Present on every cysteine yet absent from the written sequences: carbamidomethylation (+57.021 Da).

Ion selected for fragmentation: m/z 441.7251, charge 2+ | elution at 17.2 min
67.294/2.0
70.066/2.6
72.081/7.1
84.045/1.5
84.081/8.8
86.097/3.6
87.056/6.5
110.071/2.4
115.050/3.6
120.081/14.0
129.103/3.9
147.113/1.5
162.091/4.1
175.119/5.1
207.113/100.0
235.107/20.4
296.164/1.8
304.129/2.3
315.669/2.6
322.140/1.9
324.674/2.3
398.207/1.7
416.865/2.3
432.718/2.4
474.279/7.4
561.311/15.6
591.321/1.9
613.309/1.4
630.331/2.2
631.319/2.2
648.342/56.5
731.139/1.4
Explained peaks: 175.119 is y1 +R | 474.279 is y3 +GK[GG] | 561.311 is y4 +S | 648.342 is y5 +S | 324.674 is y5++ | 398.207 is y6++ +F | 235.107 is b2 +SF | 322.140 is b3 +S | 630.331 is y5-H2O | 631.319 is y5-NH3 | 315.669 is y5-H2O++ | 304.129 is b3-H2O | 207.113 is a2 | 432.718 is prec-H2O++ | 120.081 is F immonium
Proposed sequence: SFSSGK[GG]R (high, 99%)
Mods: a diglycine remnant of ubiquitin on K6 | Precursor mass error: +0.1 ppm | Intensity explained: 81% | Bonds covered: 5 of 6 | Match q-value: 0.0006

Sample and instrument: The biological source of the sample is Mus musculus. Recorded for this sample: material: macrophages; treatment: interleukin-4; extract: K-ε-GG ubiquitin remnant peptide enrichment. The peptides come from proteins digested with trypsin. Spectra from Q Exactive, fragmentation method HCD.